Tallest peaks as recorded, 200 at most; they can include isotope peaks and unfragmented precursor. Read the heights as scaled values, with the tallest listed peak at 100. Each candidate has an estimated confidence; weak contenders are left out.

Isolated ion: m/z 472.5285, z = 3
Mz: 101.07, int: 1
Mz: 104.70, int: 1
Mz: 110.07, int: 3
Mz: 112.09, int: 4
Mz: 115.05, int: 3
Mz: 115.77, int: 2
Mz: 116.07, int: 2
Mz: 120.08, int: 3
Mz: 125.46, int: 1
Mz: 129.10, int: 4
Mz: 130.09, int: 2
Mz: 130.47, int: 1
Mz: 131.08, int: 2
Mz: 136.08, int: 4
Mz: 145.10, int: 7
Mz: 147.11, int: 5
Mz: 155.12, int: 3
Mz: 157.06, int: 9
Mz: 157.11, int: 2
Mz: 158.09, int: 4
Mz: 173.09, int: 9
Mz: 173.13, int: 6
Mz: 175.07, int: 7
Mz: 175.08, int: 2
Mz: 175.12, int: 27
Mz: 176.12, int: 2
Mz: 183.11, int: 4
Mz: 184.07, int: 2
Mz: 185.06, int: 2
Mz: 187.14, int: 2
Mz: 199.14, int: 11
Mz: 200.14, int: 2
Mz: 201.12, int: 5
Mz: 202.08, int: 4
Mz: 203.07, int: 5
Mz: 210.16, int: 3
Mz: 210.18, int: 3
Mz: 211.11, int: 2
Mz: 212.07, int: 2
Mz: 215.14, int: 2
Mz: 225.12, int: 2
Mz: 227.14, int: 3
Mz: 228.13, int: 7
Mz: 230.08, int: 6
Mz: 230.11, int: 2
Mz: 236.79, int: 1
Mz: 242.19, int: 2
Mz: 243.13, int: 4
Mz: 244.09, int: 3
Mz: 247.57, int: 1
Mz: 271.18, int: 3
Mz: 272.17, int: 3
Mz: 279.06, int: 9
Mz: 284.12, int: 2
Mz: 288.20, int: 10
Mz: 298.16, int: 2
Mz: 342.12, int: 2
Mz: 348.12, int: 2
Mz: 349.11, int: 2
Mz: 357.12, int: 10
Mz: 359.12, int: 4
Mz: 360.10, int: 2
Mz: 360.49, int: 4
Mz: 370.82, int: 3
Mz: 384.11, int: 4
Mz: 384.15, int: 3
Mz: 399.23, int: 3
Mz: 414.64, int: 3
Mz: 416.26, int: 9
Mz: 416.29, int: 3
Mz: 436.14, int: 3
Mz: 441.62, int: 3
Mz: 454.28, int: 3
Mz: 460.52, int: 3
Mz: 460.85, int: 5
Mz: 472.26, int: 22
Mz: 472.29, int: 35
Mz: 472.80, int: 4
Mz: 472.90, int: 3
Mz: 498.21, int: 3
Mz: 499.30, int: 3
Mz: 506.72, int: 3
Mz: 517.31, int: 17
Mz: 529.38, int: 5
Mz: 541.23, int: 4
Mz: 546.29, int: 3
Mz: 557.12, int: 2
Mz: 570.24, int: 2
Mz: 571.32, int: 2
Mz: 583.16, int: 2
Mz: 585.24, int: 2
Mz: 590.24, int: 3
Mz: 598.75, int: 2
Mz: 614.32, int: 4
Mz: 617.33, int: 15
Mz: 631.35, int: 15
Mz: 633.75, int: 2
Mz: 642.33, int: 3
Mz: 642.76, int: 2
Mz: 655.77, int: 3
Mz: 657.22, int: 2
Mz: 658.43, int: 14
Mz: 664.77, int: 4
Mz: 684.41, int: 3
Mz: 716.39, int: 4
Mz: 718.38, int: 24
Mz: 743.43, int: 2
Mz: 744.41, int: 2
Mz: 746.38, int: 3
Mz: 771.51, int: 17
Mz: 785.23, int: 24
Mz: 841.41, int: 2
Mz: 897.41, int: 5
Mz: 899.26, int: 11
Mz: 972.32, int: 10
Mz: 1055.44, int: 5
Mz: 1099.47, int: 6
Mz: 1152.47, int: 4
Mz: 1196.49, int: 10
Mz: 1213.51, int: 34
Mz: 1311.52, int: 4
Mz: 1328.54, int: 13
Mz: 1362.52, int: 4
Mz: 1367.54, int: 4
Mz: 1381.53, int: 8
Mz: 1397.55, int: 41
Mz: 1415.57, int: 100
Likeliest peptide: SDNSDLDNTQIR and a calcium ion in place of two protons (+37.947 Da), position not fixed by the fragments
P(correct): 90%
Next best: none found
From protein: Putative Surface associated S-layer protein (NCAV_0187, A0A2K5AP30)
Protein positions: 675-686
Species: Candidatus Nitrosocaldus
Observed mass: 1414.564 Da
Assignments: {"101.07": "imm. Q", "112.09": "imm. R-NH3", "157.11": "y1-H2O", "158.09": "y1-NH3", "175.07": "a2", "175.12": "y1", "176.12": "y1 M+1", "185.06": "b2-H2O", "203.07": "b2", "271.18": "y2-NH3", "288.20": "y2", "399.23": "y3-NH3", "416.26": "y3", "498.21": "y8-NH3++", "499.30": "y4-H2O", "506.72": "y8++", "517.31": "y4", "541.23": "y9-H2O++", "557.12": "b5", "598.75": "y10-NH3++", "614.32": "y5-NH3", "631.35": "y5", "655.77": "y11-H2O++", "664.77": "y11++", "746.38": "y6", "785.23": "b7", "899.26": "b8", "1099.47": "y9", "1196.49": "y10-NH3", "1213.51": "y10", "1311.52": "y11-NH3", "1328.54": "y11", "1415.57": "precursor"}

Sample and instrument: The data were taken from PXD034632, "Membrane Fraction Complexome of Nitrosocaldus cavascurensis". Species: Candidatus Nitrosocaldus cavascurensis. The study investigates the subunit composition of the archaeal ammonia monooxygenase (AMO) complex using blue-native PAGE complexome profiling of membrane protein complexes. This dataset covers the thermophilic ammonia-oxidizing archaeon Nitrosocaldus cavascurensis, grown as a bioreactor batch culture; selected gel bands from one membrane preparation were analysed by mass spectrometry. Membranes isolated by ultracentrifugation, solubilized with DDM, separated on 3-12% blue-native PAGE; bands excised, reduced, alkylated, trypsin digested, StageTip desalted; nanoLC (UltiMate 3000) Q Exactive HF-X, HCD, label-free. Recorded for this sample: material: cell membrane fraction; medium: freshwater medium with 1 mM ammonium chloride and 1 mM pyruvate; setting: bioreactor batch culture at 68 °C, pH 7.0; extract: n-dodecyl-beta-D-maltoside solubilized membrane proteins, blue-native PAGE gel bands. The sample was digested using trypsin. The software merged each recognised isotope cluster into one peak at charge 1.